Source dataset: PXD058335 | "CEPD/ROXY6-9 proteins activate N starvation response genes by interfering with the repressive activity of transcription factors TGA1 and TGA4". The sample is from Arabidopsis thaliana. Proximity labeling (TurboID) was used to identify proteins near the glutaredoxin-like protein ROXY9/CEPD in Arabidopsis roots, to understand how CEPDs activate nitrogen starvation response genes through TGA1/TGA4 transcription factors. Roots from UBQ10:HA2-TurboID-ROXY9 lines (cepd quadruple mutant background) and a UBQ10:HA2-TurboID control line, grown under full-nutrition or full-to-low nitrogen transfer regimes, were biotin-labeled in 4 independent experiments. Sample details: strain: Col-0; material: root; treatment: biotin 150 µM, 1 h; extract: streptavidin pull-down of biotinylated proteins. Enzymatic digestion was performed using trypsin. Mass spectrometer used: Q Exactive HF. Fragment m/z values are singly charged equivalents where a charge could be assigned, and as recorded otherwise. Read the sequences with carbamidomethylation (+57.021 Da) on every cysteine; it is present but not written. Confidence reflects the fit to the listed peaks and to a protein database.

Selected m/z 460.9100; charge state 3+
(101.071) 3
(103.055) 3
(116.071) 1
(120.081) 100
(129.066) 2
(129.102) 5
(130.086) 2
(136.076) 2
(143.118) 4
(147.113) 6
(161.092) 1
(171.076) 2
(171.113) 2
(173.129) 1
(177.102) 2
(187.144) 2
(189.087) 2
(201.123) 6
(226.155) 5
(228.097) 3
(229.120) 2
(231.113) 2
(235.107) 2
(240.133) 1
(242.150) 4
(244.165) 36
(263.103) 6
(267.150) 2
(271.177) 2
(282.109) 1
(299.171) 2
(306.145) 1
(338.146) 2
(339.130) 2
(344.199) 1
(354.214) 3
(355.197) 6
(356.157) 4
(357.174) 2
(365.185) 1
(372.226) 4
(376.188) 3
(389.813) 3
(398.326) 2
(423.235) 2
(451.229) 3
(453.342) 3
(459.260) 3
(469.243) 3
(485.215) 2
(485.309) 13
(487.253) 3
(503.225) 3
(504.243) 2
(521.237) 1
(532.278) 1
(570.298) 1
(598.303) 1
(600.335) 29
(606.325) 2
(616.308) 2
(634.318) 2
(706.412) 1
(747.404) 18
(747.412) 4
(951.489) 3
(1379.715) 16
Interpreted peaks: 147.113 (y1); 244.165 (y2); 372.226 (y3); 485.309 (y4); 600.335 (y5); 747.404 (y6); 951.489 (y8); 129.066 (b2); 242.150 (b3); 487.253 (b6); 634.318 (b7); 129.102 (y1-H2O); 130.086 (y1-NH3); 226.155 (y2-H2O); 354.214 (y3-H2O); 355.197 (y3-NH3); 469.243 (b6-H2O); 616.308 (b7-H2O); 101.071 (a2); 606.325 (a7); 143.118 (int(GI-CO)); 161.092 (int(ST-CO)); 171.076 (int(ST-H2O)); 171.113 (int(GI)); 173.129 (int(IS-CO)); 189.087 (int(ST)); 201.123 (int(IS)); 229.120 (int(DL)); 235.107 (int(FD-CO)); 263.103 (int(FD)); 306.145 (int(TGF)); 357.174 (int(DLQ)); 376.188 (int(FDL)); 504.243 (int(FDLQ)); 120.081 (imm. F)
Candidate peptides:
1) AGISTGFFDLQPK (prob. 99%)
Precursor mass error: -0.2 ppm
Explained intensity: 78%
Backbone bonds with an ion: 10 of 12
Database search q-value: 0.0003
Residues the ladder does not order: A1-G2, S4-T5